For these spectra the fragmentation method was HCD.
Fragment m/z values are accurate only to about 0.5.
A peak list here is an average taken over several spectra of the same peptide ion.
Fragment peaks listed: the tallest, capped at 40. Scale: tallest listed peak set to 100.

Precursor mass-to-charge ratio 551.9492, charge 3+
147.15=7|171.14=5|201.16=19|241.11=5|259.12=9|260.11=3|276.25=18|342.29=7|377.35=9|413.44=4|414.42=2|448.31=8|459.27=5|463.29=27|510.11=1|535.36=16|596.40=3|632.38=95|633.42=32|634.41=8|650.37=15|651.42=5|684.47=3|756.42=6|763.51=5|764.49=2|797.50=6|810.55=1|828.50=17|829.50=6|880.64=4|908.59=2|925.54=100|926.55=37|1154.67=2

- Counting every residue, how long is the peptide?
  It contains 16 residues.

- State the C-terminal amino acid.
  K = lysine.

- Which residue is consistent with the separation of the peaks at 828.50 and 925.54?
  It works out to 97.04, which fits proline (P) (residue mass 97.05).

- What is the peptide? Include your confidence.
  - AAVEETKPPVPSGDEK [0.99]

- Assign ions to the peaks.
  y1 = 147.15, y2-NH3 = 259.12, y2 = 276.25, y4 = 448.31, y9²⁺ = 463.29, y5 = 535.36, y6 = 632.38, y6 iso1 = 633.42, y14²⁺ = 756.42, y8-H2O = 810.55, y8 = 828.50, y8 iso1 = 829.50, y9-NH3 = 908.59, y9 = 925.54, y9 iso1 = 926.55, y11 = 1154.67

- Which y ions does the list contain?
  y1, y2, y4, y5, y6, y8, y9, y11 and y14.